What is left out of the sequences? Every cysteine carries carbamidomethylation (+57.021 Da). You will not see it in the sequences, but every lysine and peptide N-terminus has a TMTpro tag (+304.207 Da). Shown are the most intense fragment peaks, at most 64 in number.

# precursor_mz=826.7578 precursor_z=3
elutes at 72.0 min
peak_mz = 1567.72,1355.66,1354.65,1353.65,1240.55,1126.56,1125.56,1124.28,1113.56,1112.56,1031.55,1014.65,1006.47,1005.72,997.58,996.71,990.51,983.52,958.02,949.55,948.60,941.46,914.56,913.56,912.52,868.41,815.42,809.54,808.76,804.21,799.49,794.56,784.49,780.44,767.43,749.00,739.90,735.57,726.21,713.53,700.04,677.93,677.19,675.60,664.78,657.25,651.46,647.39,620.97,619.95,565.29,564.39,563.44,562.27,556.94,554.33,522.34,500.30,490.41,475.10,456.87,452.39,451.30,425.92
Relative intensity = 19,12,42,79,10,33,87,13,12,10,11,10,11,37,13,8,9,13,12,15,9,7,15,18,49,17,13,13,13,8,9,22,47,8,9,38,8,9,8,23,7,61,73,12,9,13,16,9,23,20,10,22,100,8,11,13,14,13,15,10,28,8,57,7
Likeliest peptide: unidentified
Measured neutral mass: 2477.252 Da

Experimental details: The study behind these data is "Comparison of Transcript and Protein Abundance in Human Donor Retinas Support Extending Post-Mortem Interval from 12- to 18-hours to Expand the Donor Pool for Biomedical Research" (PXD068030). The biological material was derived from Homo sapiens. Digestion was done with trypsin. Data were collected with CID fragmentation on Orbitrap Eclipse. Fragments were measured at unit resolution, so match them within 0.5 m/z.